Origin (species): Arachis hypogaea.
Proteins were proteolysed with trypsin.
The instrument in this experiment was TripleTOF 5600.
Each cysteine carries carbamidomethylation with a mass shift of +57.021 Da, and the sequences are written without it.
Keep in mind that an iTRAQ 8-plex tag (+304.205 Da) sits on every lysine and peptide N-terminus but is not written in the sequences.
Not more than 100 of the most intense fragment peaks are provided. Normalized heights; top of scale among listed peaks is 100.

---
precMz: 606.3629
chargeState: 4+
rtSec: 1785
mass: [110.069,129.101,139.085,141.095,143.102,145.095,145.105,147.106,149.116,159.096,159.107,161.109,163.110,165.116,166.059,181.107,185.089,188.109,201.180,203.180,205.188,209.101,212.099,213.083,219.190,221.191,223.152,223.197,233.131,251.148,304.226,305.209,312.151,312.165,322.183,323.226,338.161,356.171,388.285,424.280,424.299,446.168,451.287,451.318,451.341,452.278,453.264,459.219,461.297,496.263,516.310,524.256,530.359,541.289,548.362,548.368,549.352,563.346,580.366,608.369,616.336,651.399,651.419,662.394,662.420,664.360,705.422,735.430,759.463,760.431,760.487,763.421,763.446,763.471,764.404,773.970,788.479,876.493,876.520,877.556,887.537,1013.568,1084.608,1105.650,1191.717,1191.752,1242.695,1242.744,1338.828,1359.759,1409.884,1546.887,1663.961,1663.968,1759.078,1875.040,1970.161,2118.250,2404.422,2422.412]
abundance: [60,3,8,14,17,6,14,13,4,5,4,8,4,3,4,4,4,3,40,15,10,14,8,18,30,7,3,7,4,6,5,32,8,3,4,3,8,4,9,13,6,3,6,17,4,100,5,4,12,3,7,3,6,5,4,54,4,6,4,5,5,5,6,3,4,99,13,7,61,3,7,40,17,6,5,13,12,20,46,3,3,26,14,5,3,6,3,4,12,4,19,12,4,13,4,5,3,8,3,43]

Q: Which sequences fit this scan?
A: FPDVIHAFKPNPK, 0.99

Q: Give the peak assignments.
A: 452.278 [b1], 664.360 [b3], 759.463 [y4], 110.069 [Imm-H], 548.368 [y2], 876.520 [b5], 2422.412 [parent], 763.421 [b4], 305.209 [whole tag], 1013.568 [b6], 1409.884 [y7], 451.318 [y1], 1084.608 [b7], 209.101 [internal HA], 773.970 [y8++], 1663.968 [b9], 424.280 [a1], 1338.828 [y6], 312.151 [internal PDV], 735.430 [a4], 516.310 [y8+++], 1191.752 [y5], 530.359 [y2-H2O], 251.148 [internal IH], 616.336 [b8++], 1875.040 [b11], 181.107 [internal HA-CO], 356.171 [internal HAF], 322.183 [internal IHA], 1759.078 [y10], 662.420 [y3]